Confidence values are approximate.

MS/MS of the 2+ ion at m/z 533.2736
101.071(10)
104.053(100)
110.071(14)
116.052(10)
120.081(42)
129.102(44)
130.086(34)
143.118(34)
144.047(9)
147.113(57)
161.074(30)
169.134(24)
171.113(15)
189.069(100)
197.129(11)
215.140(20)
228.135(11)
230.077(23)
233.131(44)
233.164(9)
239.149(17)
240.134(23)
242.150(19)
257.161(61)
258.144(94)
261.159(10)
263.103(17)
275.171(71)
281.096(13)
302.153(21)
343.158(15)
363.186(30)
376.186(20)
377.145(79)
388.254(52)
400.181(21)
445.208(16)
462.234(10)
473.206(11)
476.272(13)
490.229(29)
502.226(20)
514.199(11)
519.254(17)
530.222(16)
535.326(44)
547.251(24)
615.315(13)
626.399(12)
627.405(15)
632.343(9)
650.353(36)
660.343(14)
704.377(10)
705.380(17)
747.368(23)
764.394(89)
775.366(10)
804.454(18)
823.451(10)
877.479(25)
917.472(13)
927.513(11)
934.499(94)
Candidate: MGLNDFIQK
Probability correct: 99%
Chemical formula: C47H76N12O14S
Matched intensity: 73%
Stretches of unproven order: none
Fragment assignments: 101.071 = immonium Q, 104.053 = immonium M, 120.081 = immonium F, 129.102 = y_1-H2O, 130.086 = y_1-NH3, 143.118 = GL-CO internal, 147.113 = y_1, 161.074 = a_2, 171.113 = GL internal, 189.069 = b_2, 228.135 = LN internal, 230.077 = ND internal, 233.164 = FI-CO internal, 242.150 = IQ internal, 257.161 = y_2-H2O, 258.144 = y_2-NH3, 261.159 = FI internal, 263.103 = DF internal, 275.171 = y_2, 302.153 = b_3, 376.186 = DFI internal, 377.145 = NDF internal, 388.254 = y_3, 400.181 = GLND internal, 490.229 = LNDF internal, 514.199 = b_5-NH3, 535.326 = y_4, 632.343 = y_5-H2O, 650.353 = y_5, 747.368 = y_6-NH3, 764.394 = y_6, 877.479 = y_7, 917.472 = y_8-NH3, 934.499 = y_8

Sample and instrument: Recorded for this sample: run type: standard. The experiment used HCD for fragmentation. The sample consists of synthetic peptides.